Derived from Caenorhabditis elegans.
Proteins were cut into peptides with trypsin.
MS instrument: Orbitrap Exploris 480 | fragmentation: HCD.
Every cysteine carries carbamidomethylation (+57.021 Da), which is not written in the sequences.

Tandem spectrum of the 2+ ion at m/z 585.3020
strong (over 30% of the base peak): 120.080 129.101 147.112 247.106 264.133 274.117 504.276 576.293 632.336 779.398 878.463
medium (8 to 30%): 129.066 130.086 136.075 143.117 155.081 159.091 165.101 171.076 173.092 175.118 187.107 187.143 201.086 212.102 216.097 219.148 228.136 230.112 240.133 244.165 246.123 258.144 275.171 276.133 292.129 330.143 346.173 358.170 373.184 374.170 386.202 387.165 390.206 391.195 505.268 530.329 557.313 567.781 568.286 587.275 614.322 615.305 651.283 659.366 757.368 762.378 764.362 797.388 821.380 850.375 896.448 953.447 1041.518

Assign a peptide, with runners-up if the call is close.
QYVFQTQQK - 99%

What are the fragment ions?
120.080 = immonium F, 779.398 = y6, 576.293 = precursor-18^2, 264.133 = a2, 129.101 = y1-18, 504.276 = y4, 878.463 = y7, 274.117 = b2-18, 632.336 = y5, 147.112 = y1, 615.305 = y5-17, 136.075 = immonium Y, 258.144 = y2-17, 373.184 = b3-18, 292.129 = b2, 275.171 = y2, 130.086 = y1-17, 230.112 = int QT, 358.170 = int QTQ, 276.133 = int FQ, 614.322 = y5-18, 390.206 = y6^2, 374.170 = b3-17, 391.195 = b3, 762.378 = y6-17, 386.202 = y3-17, 1041.518 = y8, 212.102 = int QT-18

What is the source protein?
Ras association domain-containing protein 1 homolog (rsf-1, Q22744), residues 522 to 530.

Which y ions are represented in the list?
y1, y2, y4, y5, y6, y7 and y8.

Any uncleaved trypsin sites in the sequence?
No missed cleavages.

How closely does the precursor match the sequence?
The error is +1.5 ppm relative to the theoretical m/z of 585.3011.